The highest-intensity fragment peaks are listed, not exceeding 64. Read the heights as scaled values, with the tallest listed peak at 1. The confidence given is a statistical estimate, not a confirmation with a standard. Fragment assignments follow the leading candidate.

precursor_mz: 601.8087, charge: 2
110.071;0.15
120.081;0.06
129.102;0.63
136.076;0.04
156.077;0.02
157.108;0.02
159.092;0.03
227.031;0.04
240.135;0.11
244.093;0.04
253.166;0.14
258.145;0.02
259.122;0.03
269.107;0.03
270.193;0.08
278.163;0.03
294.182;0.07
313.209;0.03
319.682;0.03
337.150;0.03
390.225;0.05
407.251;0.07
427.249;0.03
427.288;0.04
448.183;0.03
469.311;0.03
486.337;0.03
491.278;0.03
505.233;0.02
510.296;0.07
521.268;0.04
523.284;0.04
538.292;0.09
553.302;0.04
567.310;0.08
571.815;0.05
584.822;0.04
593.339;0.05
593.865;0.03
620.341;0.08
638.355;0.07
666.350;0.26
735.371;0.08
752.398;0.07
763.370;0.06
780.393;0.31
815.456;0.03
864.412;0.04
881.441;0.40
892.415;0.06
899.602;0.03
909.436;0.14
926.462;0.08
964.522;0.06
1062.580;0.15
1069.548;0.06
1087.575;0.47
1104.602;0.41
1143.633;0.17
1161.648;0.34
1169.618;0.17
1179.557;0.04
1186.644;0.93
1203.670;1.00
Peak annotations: 294.182 y2 +KF, 270.193 b2 +IR, 407.251 b3 +H, 538.292 b4 +M, 666.350 b5 +Q, 780.393 b6 +N, 909.436 b7 +E, 253.166 b2-NH3, 390.225 b3-NH3, 521.268 b4-NH3, 763.370 b6-NH3, 892.415 b7-NH3, 510.296 a4, 638.355 a5, 752.398 a6, 881.441 a7, 110.071 H immonium, 120.081 F immonium
Top candidate: IRHMQNEKF
Est. probability: 99%
Calculated mass: 1201.6026 Da
Precursor error: +0.2 ppm
Share of listed intensity explained: 27%
Backbone bonds with an ion: 6 of 8
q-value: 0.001
Source protein: Aryl hydrocarbon receptor (AHR, P35869)
Protein positions: 553-561
Organism: Homo sapiens
Residues the ladder does not order: I1-R2, K8-F9

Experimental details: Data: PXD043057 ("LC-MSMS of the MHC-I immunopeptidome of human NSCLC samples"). The sample was prepared from Homo sapiens. The sample: material: lung tumor tissue; clinical group: non-small cell lung carcinoma; extract: MHC class I immunoprecipitation (W6/32), eluted peptides. No protease was used to prepare these peptides. MS/MS acquired on orbitrap.